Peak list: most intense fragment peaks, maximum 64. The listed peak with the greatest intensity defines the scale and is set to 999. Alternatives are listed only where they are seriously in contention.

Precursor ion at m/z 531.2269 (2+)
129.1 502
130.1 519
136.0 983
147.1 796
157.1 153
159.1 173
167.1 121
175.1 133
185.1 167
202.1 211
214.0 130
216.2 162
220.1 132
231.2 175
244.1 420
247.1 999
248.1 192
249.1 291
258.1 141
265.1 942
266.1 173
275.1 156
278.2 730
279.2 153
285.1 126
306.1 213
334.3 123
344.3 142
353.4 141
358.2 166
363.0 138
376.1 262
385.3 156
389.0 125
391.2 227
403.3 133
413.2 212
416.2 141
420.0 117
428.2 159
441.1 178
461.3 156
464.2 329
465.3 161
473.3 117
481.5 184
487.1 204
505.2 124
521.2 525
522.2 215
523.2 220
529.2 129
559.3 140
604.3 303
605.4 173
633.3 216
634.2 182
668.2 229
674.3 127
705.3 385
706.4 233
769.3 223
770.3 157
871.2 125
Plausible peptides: {"EYTM(ox)GWMK": "99%"}
Formula: C47H68N10O14S2
Calculated mass: 1060.4358 Da
Intensity explained: 42%
Bonds covered: 6 of 7
Protein: NAD-dependent protein deacetylase sirtuin-2 (Sirt2, Q8VDQ8)
Protein's organism: Mus musculus
Order not shown by the fragments: E1-Y2
Assignments: 136.0 = immonium Y; 265.1 = a2; 147.1 = y1; 278.2 = y2; 521.2 = y4; 130.1 = y1-NH3; 129.1 = y1-H2O; 464.2 = y3; 376.1 = b3-H2O; 668.2 = y5; 769.3 = y6; 523.2 = b4-H2O; 159.1 = immonium W; 385.3 = y6++; 275.1 = b2-H2O

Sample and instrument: This sample is of Mus musculus origin. Sample conditions: material: spinal cord lysate; extract: SDS-PAGE gel slice, in-gel trypsin digest. Instrument of acquisition: Orbitrap Fusion Lumos. Fragments were measured at unit resolution, so match them within 0.5 m/z.